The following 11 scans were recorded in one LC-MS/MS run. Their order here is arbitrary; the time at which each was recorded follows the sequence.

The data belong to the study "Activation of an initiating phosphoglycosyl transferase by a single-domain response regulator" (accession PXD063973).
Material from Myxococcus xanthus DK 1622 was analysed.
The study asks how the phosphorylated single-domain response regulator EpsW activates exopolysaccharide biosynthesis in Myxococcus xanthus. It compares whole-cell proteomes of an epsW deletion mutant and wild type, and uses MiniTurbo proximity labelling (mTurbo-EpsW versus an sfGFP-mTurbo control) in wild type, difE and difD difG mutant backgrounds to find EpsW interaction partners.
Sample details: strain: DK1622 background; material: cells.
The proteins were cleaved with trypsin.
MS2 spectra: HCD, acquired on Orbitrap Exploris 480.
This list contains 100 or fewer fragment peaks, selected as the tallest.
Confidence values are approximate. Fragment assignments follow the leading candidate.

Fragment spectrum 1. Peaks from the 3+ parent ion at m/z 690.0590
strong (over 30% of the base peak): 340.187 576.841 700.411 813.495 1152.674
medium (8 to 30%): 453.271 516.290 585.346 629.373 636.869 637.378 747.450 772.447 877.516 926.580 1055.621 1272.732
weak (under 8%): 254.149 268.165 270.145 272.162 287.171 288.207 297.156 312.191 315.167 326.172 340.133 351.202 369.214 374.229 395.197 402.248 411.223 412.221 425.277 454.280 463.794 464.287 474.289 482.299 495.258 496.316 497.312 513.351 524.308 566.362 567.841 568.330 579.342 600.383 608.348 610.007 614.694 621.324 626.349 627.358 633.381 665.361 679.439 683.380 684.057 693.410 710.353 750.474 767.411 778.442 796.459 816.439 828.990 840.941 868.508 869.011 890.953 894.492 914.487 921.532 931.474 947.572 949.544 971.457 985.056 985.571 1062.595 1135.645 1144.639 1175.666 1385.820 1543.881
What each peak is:
513.351	y4+
600.383	y5+ +S
747.450	y6+ +F
374.229	y6++
947.572	y8+ +SL
474.289	y8++
1062.595	y9+ +D
1272.732	y11+ +PI
636.869	y11++
1385.820	y12+ +I
693.410	y12++
1543.881	y14+ +GT
772.447	y14++
828.990	y15++ +I
877.516	y16++ +P
949.544	y18++ +GS
985.056	y19++ +A
315.167	b4+
412.221	b5+ +P
683.380	b8+ +IGT
796.459	b9+ +I
579.342	y10-H2O++
868.508	y16-H2O++
869.011	y16-NH3++
297.156	b4-H2O+
665.361	b8-H2O+
778.442	b9-H2O+
287.171	a4+
684.057	prec-H2O+++
254.149	int. IGT-H2O
268.165	int. PIG
272.162	int. IGT
312.191	int. TIP
326.172	int. PID
369.214	int. PIGT
425.277	int. TIPI
454.280	int. SPIR
482.299	int. PIGTI
Sequence: VAGSPIGTIPIDSLFSPIRK 0.90
Recorded at 36.7 min

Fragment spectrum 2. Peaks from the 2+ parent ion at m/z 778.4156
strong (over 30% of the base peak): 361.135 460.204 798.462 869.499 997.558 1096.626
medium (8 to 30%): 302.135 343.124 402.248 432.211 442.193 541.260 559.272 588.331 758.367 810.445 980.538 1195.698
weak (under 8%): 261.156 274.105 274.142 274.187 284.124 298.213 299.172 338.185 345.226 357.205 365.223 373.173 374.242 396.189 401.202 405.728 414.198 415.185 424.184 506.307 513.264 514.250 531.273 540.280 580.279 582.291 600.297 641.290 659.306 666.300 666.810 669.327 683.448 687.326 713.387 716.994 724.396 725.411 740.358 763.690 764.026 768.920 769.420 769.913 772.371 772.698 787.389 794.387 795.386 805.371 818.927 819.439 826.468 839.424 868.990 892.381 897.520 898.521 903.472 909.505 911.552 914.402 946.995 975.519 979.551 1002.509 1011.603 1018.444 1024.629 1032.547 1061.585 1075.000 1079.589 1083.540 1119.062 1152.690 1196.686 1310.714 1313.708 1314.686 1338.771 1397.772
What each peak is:
345.226	y3+ +LGR
402.248	y4+ +G
588.331	y5+ +W
798.462	y7+ +PL
869.499	y8+ +A
997.558	y9+ +Q
1096.626	y10+ +V
1195.698	y11+ +V
1310.714	y12+ +D
361.135	b4+
460.204	b5+ +V
559.272	b6+ +V
687.326	b7+ +Q
758.367	b8+ +A
980.538	y9-NH3+
343.124	b4-H2O+
442.193	b5-H2O+
541.260	b6-H2O+
740.358	b8-H2O+
432.211	a5+
531.273	a6+
274.105	int. ASD
284.124	int. SDV-H2O
299.172	int. VQA
302.135	int. SDV
373.173	int. ASDV
401.202	int. SDVV
Sequence: SASDVVQAPLWGLGR 0.99
Likely also present: M[Oxidation]AGEQIDIPVIIGGK (2+, m/z 778.92): y3+ 261.156, y4+ 374.242, y7+ 683.448, y9+ 911.552, y13+ 1338.771
Recorded at 31.7 min

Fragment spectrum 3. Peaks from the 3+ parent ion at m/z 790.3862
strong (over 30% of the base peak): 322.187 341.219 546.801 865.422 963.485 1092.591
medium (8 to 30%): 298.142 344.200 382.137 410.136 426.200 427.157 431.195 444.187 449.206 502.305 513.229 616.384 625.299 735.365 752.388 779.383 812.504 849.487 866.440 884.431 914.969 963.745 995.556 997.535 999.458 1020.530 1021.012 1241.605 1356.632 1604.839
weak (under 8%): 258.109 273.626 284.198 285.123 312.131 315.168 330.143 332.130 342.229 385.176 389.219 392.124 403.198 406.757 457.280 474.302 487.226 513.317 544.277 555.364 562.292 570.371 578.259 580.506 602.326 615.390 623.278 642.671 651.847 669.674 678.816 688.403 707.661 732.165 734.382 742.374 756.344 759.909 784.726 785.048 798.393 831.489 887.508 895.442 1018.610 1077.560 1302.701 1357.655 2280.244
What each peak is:
322.187	y2+ +FR
625.299	y5+ +STD
756.344	y6+ +M
884.431	y7+ +K
999.458	y8+ +D
1241.605	y10+ +EI
1356.632	y11+ +D
678.816	y11++
735.365	y12++ +L
865.422	y14++ +FL
914.969	y15++ +V
963.485	y16++ +P
1020.530	y17++ +N
330.143	b4+
444.187	b5+ +N
866.440	y7-H2O+
312.131	b4-H2O+
427.157	b5-NH3+
623.278	b7-NH3+
995.556	b10-H2O+
798.393	b15-H2O++
784.726	prec-NH3+++
344.200	int. PVF
570.371	int. PVFLL
Sequence: AGSNNPVFLLDEIDKMSTDFR 0.99
Likely also present: LLGFAIFSPAEQPPDEVLTPPK (3+, m/z 789.43): b3+ 284.198, y3+ 341.219, b5+ 502.305, b6+ 615.390
Recorded at 40.3 min

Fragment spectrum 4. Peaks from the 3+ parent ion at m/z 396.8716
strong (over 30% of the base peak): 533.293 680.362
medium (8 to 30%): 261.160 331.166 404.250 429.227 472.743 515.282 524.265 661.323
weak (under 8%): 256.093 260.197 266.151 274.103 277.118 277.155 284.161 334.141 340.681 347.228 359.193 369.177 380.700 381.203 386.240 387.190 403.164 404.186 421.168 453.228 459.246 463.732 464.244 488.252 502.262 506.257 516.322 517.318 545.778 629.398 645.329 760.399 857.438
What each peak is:
453.228	y3+ +MFR
524.265	y4+ +A
661.323	y5+ +H
331.166	y5++
760.399	y6+ +V
380.700	y6++
857.438	y7+ +P
429.227	y7++
472.743	y8++ +S
506.257	y4-H2O+
463.732	y8-H2O++
266.151	int. SPV-H2O
284.161	int. SPV
Sequence: MISPVHAMFR 0.99
Recorded at 23.4 min

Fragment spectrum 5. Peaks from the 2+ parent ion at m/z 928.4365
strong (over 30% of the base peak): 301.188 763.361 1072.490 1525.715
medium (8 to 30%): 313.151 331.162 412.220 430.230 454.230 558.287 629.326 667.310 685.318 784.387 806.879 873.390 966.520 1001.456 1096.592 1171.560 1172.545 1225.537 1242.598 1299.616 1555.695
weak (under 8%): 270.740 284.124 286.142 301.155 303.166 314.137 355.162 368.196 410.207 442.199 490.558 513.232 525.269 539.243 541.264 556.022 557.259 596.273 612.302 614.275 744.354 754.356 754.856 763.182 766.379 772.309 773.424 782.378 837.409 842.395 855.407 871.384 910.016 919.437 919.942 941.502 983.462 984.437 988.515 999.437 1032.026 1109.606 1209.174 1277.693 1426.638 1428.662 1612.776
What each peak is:
301.188	y3+ +PGK
430.230	y4+ +E
558.287	y6+ +GA
629.326	y7+ +A
744.354	y8+ +D
873.390	y9+ +E
1001.456	y10+ +Q
1072.490	y11+ +A
1171.560	y12+ +V
1242.598	y13+ +A
1299.616	y14+ +G
1428.662	y15+ +E
1525.715	y16+ +P
763.361	y16++
806.879	y17++ +S
842.395	y18++ +A
331.162	b4+
557.259	b6+ +PE
614.275	b7+ +G
685.318	b8+ +A
784.387	b9+ +V
1426.638	b16+
1555.695	b17+ +E
412.220	y4-H2O+
541.264	y6-NH3+
612.302	y7-NH3+
984.437	y10-NH3+
754.356	y16-H2O++
754.856	y16-NH3++
313.151	b4-H2O+
410.207	b5-H2O+
539.243	b6-H2O+
596.273	b7-H2O+
667.310	b8-H2O+
766.379	b9-H2O+
837.409	b10-H2O+
303.166	a4+
919.437	prec-H2O++
284.124	int. PEG
314.137	int. SPE
355.162	int. PEGA
454.230	int. PEGAV
525.269	int. PEGAVA
919.942	prec-H2O++ iso1
Sequence: TAASPEGAVAQEDAGAEPGK 0.99
Recorded at 14.5 min

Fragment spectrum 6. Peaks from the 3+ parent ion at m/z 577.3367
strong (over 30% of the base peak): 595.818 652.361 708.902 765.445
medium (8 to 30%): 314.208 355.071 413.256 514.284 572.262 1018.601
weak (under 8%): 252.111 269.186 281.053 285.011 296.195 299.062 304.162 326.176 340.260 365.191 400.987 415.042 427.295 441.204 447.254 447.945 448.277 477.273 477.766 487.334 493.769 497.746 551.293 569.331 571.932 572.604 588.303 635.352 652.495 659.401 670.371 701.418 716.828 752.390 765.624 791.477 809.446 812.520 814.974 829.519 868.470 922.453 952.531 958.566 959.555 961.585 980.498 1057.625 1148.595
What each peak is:
413.256	y7++
514.284	y9++ +SD
595.818	y10++ +Y
652.361	y11++ +L
708.902	y12++ +L
765.445	y13++ +I
814.974	y14++ +V
314.208	b3+ +TVI
427.295	b4+ +L
296.195	b3-H2O+
340.260	int. ILL
477.273	int. LLYS
Sequence: TVILLYSDVLGPQRR 0.99
Recorded at 30.4 min

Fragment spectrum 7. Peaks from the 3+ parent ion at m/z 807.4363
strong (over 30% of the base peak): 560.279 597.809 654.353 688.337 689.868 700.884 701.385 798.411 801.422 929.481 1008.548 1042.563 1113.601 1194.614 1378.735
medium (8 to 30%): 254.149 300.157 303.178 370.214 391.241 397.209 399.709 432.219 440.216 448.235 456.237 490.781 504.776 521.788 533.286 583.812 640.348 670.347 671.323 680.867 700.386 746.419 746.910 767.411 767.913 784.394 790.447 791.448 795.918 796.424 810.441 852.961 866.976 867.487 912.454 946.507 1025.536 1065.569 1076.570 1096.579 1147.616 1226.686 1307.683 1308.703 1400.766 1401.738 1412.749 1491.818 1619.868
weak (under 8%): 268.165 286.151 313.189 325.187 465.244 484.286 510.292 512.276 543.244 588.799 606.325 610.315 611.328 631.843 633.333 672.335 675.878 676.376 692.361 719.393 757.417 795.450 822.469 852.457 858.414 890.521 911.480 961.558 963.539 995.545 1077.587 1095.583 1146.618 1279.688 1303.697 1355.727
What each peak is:
303.178	y2+ +QR
432.219	y3+ +E
560.279	y4+ +Q
688.337	y5+ +Q
801.422	y6+ +L
929.481	y7+ +Q
465.244	y7++
1042.563	y8+ +L
521.788	y8++
1113.601	y9+ +A
1226.686	y10+ +L
1355.727	y11+ +E
1412.749	y12+ +G
484.286	b4+
670.347	b6+ +AD
798.411	b7+ +Q
399.709	b7++
448.235	b8++ +P
1008.548	b9+ +L
504.776	b9++
1065.569	b10+ +G
533.286	b10++
1194.614	b11+ +E
597.809	b11++
654.353	b12++ +L
1378.735	b13+ +A
689.868	b13++
1491.818	b14+ +L
746.419	b14++
1619.868	b15+ +Q
810.441	b15++
866.976	b16++ +L
286.151	y2-NH3+
784.394	y6-NH3+
912.454	y7-NH3+
456.237	y7-H2O++
1025.536	y8-NH3+
1095.583	y9-H2O+
1096.579	y9-NH3+
588.799	b11-H2O++
680.867	b13-H2O++
268.165	int. PLG
300.157	int. LDA
313.189	int. ALQ
397.209	int. PLGE
510.292	int. PLGEL
Sequence: VRLDADQPLGELALQLQQEQR 0.99
Likely also present: VLPGVADAVAISQPFK (2+, m/z 806.46): y5+ 606.325, y7+ 790.447, b9+ 822.469, y11+ 1146.618
Recorded at 32.5 min

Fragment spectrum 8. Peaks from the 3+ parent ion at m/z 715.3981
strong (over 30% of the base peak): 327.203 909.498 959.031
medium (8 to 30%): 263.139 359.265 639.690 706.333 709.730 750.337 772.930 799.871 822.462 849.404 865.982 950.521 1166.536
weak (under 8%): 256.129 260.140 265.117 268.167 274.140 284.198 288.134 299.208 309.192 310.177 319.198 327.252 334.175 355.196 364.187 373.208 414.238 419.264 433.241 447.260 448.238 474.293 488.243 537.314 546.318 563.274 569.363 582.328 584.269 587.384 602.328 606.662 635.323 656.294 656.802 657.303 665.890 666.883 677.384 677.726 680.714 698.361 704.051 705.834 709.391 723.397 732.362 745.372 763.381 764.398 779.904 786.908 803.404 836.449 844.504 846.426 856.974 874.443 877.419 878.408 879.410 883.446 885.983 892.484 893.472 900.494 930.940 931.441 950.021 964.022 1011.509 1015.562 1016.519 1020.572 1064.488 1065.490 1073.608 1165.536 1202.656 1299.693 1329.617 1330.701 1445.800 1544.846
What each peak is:
359.265	y3+ +LVK
474.293	y4+ +D
587.384	y5+ +I
844.504	y7+ +EK
1073.608	y9+ +TQ
537.314	y9++
1202.656	y10+ +E
665.890	y11++ +K
1445.800	y12+ +D
723.397	y12++
1544.846	y13+ +V
772.930	y13++
822.462	y14++ +V
865.982	y15++ +S
909.498	y16++ +S
959.031	y17++ +V
639.690	y17+++
1015.562	y18++ +L
677.384	y18+++
327.203	b3+ +NLV
414.238	b4+ +S
893.472	b16++
950.021	b17++ +L
569.363	y5-H2O+
856.974	y15-H2O++
900.494	y16-H2O++
950.521	y17-NH3++
309.192	b3-H2O+
310.177	b3-NH3+
582.328	b6-H2O+
299.208	a3+
709.391	prec-H2O+++
709.730	prec-NH3+++
256.129	int. VSS-H2O
274.140	int. VSS
373.208	int. VSSV
Sequence: NLVSSVVDKETQEKIDLVK 0.99
Recorded at 26.2 min

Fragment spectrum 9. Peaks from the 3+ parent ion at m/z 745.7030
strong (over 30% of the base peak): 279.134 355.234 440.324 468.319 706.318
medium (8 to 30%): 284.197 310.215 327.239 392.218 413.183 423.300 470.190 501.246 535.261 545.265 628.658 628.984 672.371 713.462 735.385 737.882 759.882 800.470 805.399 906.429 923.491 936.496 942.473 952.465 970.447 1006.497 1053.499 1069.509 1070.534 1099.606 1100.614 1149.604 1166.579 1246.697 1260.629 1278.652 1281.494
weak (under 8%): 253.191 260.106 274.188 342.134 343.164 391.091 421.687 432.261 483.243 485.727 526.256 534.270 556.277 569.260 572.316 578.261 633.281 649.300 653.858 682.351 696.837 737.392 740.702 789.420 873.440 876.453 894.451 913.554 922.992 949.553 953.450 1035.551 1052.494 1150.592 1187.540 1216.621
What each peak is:
274.188	y2+ +VR
534.270	y4+ +ME
649.300	y5+ +D
706.318	y6+ +G
805.399	y7+ +V
906.429	y8+ +T
1053.499	y9+ +F
1166.579	y10+ +L
260.106	b2+ +QM
501.246	b5+ +VAA
970.447	b9+
1069.509	b10+ +V
894.451	y16-H2O++
413.183	b4-NH3+
483.243	b5-H2O+
470.190	int. PDEQ
569.260	int. PDEQV
Sequence: QMVAAPDEQVLFTVGDMEVR 0.90
Recorded at 35.5 min

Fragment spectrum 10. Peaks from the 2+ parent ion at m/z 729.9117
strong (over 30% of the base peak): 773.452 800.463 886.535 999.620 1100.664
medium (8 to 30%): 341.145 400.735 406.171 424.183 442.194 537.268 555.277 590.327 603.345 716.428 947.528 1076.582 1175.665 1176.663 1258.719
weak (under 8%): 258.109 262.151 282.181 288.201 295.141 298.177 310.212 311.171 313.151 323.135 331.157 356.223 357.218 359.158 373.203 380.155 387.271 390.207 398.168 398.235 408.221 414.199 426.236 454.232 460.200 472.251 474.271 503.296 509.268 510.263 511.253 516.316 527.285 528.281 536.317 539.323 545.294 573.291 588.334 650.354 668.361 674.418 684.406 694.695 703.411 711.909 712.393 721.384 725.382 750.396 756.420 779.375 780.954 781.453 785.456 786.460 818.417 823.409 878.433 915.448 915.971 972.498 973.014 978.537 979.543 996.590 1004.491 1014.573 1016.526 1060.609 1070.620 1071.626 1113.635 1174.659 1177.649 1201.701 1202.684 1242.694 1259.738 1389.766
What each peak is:
288.201	y2+ +IR
387.271	y3+ +V
516.316	y4+ +E
603.345	y5+ +S
716.428	y6+ +L
773.452	y7+ +G
886.535	y8+ +L
999.620	y9+ +I
1100.664	y10+ +T
1201.701	y11+ +T
1258.719	y12+ +G
258.109	b3+ +EAG
359.158	b4+ +T
460.200	b5+ +T
573.291	b6+ +I
756.420	y7-NH3+
341.145	b4-H2O+
442.194	b5-H2O+
555.277	b6-H2O+
668.361	b7-H2O+
725.382	b8-H2O+
545.294	a6+
Sequence: EAGTTILGLSEVIR 0.99
Recorded at 33.4 min

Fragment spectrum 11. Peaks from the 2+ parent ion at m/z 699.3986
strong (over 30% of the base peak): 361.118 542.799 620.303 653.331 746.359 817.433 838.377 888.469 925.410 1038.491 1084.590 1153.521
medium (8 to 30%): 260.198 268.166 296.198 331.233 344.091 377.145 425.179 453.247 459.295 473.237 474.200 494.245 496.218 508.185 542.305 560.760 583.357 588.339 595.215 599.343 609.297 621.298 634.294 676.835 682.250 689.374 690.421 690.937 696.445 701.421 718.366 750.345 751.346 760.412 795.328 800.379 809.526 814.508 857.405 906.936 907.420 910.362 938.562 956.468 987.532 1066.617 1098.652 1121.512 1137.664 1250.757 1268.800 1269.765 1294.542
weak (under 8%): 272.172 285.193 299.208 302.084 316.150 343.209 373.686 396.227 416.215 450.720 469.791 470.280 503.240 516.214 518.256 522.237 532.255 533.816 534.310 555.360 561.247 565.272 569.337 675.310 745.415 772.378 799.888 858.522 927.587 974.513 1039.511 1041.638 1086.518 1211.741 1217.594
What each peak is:
272.172	y2+ +PR
343.209	y3+ +A
542.305	y5+ +AQ
689.374	y6+ +F
760.412	y7+ +A
817.433	y8+ +G
888.469	y9+ +A
987.532	y10+ +V
1084.590	y11+ +P
542.799	y11++
599.343	y12++ +L
296.198	b3-H2O+
268.166	int. PVA
396.227	int. PVAGA
Sequence: VTLPVAGAFAQAPR 0.99
Likely also present: KGLGNILLEQALK (2+, m/z 698.93): y2+ 260.198, b3+ 299.208, y3+ 331.233, y4+ 459.295, b6+ 583.357, y5+ 588.339, b7+ 696.445, y6+ 701.421, b8+ 809.526, y7+ 814.508, y8+ 927.587, b9+ 938.562, y9+ 1041.638, y10+ 1098.652, b11+ 1137.664, y11+ 1211.741
Recorded at 29.2 min